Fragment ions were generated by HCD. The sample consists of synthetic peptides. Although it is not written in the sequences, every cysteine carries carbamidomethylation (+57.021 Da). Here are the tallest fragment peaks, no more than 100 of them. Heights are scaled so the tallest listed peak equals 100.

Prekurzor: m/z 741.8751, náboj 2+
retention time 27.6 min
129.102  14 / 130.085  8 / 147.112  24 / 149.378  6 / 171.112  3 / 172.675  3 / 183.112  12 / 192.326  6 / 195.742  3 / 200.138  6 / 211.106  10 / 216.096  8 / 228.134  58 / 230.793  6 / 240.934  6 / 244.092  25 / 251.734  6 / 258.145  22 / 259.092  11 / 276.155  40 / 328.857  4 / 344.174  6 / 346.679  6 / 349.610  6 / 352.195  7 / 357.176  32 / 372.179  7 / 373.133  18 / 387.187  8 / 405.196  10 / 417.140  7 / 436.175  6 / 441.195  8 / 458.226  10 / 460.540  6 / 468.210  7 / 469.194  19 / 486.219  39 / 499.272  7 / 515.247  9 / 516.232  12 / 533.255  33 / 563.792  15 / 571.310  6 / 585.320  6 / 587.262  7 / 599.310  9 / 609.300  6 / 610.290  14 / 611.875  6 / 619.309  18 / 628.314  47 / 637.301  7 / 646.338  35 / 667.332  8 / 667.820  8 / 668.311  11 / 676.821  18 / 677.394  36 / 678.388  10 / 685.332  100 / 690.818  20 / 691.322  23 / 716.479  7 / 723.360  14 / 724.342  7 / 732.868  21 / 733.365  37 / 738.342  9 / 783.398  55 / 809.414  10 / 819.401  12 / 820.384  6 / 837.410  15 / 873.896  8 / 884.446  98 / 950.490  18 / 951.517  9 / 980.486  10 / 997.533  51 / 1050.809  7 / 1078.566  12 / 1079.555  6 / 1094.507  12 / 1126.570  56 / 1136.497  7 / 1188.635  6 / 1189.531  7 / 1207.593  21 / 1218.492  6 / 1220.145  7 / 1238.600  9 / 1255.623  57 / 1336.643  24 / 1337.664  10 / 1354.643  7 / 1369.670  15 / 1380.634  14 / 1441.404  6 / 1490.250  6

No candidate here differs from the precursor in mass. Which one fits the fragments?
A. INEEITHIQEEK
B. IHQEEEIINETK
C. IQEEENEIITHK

A fits best.

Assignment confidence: 99%
Marked peaks:
- 147.112: y(1)
- 276.155: y(2)
- 405.196: y(3)
- 533.255: y(4)
- 646.338: y(5)
- 783.398: y(6)
- 884.446: y(7)
- 997.533: y(8)
- 499.272: y(8)++
- 1126.570: y(9)
- 563.792: y(9)++
- 1255.623: y(10)
- 628.314: y(10)++
- 1369.670: y(11)
- 685.332: y(11)++
- 228.134: b(2)
- 357.176: b(3)
- 486.219: b(4)
- 599.310: b(5)
- 837.410: b(7)
- 950.490: b(8)
- 1078.566: b(9)
- 1207.593: b(10)
- 1336.643: b(11)
- 129.102: y(1)-H2O
- 130.085: y(1)-NH3
- 258.145: y(2)-H2O
- 387.187: y(3)-H2O
- 515.247: y(4)-H2O
- 516.232: y(4)-NH3
- 980.486: y(8)-NH3
- 1238.600: y(10)-NH3
- 619.309: y(10)-H2O++
- 676.821: y(11)-NH3++
- 211.106: b(2)-NH3
- 468.210: b(4)-H2O
- 469.194: b(4)-NH3
- 819.401: b(7)-H2O
- 820.384: b(7)-NH3
- 200.138: a(2)
- 458.226: a(4)
- 571.310: a(5)
- 809.414: a(7)
- 732.868: p-H2O++
- 733.365: p-NH3++
- 216.096: internal NE-CO
- 244.092: internal NE
- 259.092: internal EE
- 352.195: internal ITH
- 372.179: internal EEI
- 373.133: internal NEE